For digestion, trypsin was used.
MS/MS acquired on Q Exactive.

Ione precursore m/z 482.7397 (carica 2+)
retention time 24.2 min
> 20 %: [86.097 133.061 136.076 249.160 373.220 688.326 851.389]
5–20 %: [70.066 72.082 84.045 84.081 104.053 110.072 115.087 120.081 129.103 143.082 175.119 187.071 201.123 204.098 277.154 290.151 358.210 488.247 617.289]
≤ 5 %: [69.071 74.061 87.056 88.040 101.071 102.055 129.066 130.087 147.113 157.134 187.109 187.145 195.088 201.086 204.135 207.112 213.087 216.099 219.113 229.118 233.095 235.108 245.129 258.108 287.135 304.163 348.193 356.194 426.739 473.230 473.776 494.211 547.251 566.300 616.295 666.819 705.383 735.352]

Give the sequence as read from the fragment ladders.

Taking the precursor at m/z 482.7397 with its charge of 2+, we get a neutral mass of 963.465 Da.

y series read C-terminus first; origin at water plus a proton (19.018):
y1 175.119: +156.101 = R
y3 373.220: +198.101 = a mass that would fit P + T
y4 488.247: +115.027 = D
y5 617.289: +129.042 = E
y6 688.326: +71.037 = A
y7 851.389: +163.063 = Y
Step from the final y ion to the whole peptide (MH+): 113.08 = L/I

Stepping through the b ions from the N-terminus, beginning from a proton (1.007):
b2 277.154: +276.147 = a mass that would fit L/I + Y
b3 348.193: +71.039 = A

Result: LYAED<198.101>R, incomplete where a mass is shown. Any L could be I.

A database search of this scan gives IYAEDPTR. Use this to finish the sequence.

198.101 = PT (calculated 198.100)
Peptide mass: 963.466 Da (calculated).

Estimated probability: 99%
Fragment assignments: 70.066 [imm P], 74.061 [imm T], 84.045 [imm E-H2O], 86.097 [imm L/I], 88.040 [imm D], 102.055 [imm E], 136.076 [imm Y], 175.119 [y1], 201.086 [internal-AE], 207.112 [internal-YA-CO], 213.087 [internal-DP], 235.108 [internal-YA], 249.160 [a2], 277.154 [b2], 348.193 [b3], 356.194 [y3-NH3], 373.220 [y3], 488.247 [y4], 617.289 [y5], 688.326 [y6], 851.389 [y7]